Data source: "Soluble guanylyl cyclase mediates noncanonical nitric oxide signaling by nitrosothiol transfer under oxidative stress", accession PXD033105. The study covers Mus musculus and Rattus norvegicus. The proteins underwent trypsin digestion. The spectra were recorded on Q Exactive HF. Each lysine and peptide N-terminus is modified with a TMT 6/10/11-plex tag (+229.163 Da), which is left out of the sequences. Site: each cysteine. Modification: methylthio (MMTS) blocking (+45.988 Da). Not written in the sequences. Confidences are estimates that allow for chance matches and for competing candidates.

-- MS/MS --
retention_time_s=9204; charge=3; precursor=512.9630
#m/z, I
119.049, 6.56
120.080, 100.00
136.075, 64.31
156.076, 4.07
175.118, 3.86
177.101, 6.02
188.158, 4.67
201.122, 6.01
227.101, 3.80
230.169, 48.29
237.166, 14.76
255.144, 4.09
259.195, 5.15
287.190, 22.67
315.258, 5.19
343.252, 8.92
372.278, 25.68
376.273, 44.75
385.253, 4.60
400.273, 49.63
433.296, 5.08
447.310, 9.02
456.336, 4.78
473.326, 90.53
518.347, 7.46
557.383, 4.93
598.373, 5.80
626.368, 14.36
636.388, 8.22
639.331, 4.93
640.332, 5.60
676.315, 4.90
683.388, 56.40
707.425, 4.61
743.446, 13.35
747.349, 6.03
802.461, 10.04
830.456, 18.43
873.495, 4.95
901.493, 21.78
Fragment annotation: 120.080 [Imm-F], 473.326 [y2], 136.075 [Imm-Y], 683.388 [b5], 400.273 [b2], 230.169 [intact tag], 376.273 [y1], 372.278 [a2], 287.190 [b1], 901.493 [b7], 830.456 [b6], 237.166 [y2 2+], 626.368 [b4], 802.461 [a6], 636.388 [y3], 598.373 [a4], 259.195 [a1], 873.495 [a7], 707.425 [y4], 227.101 [int. PE]
Potential peptides:
1) GLPEGFAYPK, probability 0.99
Modified residues: only the fixed ones | Elemental formula: C68[13C]8H115N13[15N]2O18 | Error: -5.3 ppm | Observed mass: 1535.867 Da | Stretches of unproven order: P3-E4